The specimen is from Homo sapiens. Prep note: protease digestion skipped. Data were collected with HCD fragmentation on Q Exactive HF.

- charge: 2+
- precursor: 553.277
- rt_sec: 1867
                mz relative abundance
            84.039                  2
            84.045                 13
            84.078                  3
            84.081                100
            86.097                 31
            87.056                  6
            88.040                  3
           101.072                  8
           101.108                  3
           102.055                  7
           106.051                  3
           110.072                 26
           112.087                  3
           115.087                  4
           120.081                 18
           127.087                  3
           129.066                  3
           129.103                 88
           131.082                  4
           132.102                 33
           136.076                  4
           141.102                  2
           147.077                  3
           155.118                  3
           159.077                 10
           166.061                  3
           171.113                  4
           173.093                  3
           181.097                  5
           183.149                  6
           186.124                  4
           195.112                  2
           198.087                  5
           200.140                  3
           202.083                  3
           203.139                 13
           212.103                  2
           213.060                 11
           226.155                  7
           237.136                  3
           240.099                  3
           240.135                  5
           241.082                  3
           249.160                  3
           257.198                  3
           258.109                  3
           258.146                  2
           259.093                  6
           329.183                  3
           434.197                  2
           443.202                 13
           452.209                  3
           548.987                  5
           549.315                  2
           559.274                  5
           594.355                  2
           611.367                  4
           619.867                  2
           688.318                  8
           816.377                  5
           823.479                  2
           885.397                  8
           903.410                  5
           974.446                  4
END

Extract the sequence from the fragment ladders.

The precursor m/z of 553.277 at charge 2+ translates to a neutral mass of 1104.539 Da.

Stepping through the b ions from the N-terminus, beginning from a proton (1.007):
b2 258.146: +257.139 = perhaps E + K, or R + T (order unknown)
b3 329.183: +71.037 = A
b5 559.274: +230.091 = perhaps E + T, or M + V (order unknown)
b6 688.318: +129.044 = E
b7 816.377: +128.059 = Q
b8 903.410: +87.033 = S
b9 974.446: +71.036 = A
Step from the final b ion to the whole peptide (MH+ - H2O): 113.09 = L/I

What the steps support is [257.139 Da]A[230.091 Da]EQSAL; they leave the rest open. Read L as L or I.

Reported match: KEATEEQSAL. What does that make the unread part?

KE accounts for the 257.139 gap (calc. 257.138).
TE accounts for the 230.091 gap (calc. 230.090).
Calculated mass 1104.530 Da; observed 1104.539 Da.

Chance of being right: 99%
Peak labels: 84.081: imm K-NH3, 132.102: y1, 86.097: imm L/I, 443.202: b8-H2O^2+, 84.045: imm E-H2O, 203.139: y2, 101.072: imm Q, 688.318: b6, 885.397: b8-H2O, 102.055: imm E, 240.135: b2-H2O, 559.274: b5, 816.377: b7, 903.410: b8, 974.446: b9, 452.209: b8^2+, 101.108: a1, 329.183: b3, 258.146: b2